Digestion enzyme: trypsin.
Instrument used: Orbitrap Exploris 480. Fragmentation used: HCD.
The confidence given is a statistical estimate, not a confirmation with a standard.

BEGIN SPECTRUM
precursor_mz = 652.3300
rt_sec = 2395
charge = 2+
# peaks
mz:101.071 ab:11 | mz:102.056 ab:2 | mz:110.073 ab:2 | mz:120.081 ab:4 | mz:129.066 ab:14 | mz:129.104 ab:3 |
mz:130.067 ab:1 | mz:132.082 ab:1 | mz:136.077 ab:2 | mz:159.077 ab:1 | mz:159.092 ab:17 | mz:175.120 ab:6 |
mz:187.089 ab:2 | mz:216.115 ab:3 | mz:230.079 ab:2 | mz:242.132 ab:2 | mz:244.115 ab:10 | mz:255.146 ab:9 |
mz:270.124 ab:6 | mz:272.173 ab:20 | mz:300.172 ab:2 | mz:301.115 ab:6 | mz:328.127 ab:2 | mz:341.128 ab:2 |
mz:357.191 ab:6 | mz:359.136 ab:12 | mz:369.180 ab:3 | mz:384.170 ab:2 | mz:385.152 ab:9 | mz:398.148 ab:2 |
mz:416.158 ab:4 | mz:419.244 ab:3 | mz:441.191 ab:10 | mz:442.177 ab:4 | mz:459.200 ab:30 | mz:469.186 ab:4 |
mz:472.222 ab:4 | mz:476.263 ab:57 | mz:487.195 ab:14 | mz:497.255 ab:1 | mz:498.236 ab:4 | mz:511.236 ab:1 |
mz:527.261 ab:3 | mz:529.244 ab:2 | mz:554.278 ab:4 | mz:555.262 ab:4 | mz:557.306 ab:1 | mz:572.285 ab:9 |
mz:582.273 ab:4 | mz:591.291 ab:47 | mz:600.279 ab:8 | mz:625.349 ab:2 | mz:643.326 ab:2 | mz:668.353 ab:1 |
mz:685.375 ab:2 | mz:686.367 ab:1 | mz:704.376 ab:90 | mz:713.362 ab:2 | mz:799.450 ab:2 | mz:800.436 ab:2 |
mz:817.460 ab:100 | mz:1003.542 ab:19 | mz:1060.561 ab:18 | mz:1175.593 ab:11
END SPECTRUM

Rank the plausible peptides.
- GAN[+0.9840]GWLLDGFPR | 99%

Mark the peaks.
a2 (101.07) | F immonium (120.08) | b2 (129.07) | W immonium (159.09) | y1 (175.12) | y2-NH3 (255.15) | y2 (272.17) | int(WL) (300.17) | b4 (301.12) | int(GWL) (357.19) | int(N[+0.9840]GW) (359.14) | y3 (419.24) | a5 (459.20) | b5-H2O (469.19) | int(N[+0.9840]GWL) (472.22) | y4 (476.26) | b5 (487.20) | a6 (572.29) | b6-H2O (582.27) | y5 (591.29) | b6 (600.28) | parent-H2O++ (643.33) | a7 (685.38) | y6-H2O (686.37) | y6 (704.38) | b7 (713.36) | y7-H2O (799.45) | y7-NH3 (800.44) | y7 (817.46) | y8 (1003.54) | y9 (1060.56) | y10 (1175.59)